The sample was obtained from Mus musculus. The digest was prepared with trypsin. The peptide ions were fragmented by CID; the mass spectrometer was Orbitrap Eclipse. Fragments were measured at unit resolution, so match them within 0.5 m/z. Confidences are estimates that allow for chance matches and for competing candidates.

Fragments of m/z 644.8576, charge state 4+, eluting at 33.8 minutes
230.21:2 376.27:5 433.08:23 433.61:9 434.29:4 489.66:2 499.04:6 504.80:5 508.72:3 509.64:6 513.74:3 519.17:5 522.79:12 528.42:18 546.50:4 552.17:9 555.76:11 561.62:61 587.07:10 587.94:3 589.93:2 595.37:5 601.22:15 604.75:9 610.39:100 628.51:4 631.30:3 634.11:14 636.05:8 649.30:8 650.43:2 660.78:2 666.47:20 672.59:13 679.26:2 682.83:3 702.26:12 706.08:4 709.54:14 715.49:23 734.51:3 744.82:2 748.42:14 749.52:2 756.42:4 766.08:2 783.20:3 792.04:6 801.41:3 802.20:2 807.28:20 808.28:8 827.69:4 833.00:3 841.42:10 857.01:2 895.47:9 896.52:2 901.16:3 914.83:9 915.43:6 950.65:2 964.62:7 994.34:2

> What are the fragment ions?
y1 +K(tmt) = 376.27, y4 +SEG = 649.30, y5 +V = 748.42, y6 +F = 895.47, y14^2 = 857.01, b11^2 = 756.42, b12^2 +A = 792.04, b12^3 = 528.42, b13^2 +V = 841.42, b13^3 = 561.62, b14^2 +F = 914.83, b14^3 = 610.39, b15^2 +V = 964.62, b16^3 +S = 672.59, b17^3 +E = 715.49, y4-H2O = 631.30, b5^2 or y2 = 433.08, y4 iso1 = 650.43, y5 iso1 = 749.52, y6 iso1 = 896.52

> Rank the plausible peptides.
(tmt)-DRPHEGTRPVHAVFVSEGK(tmt), 99%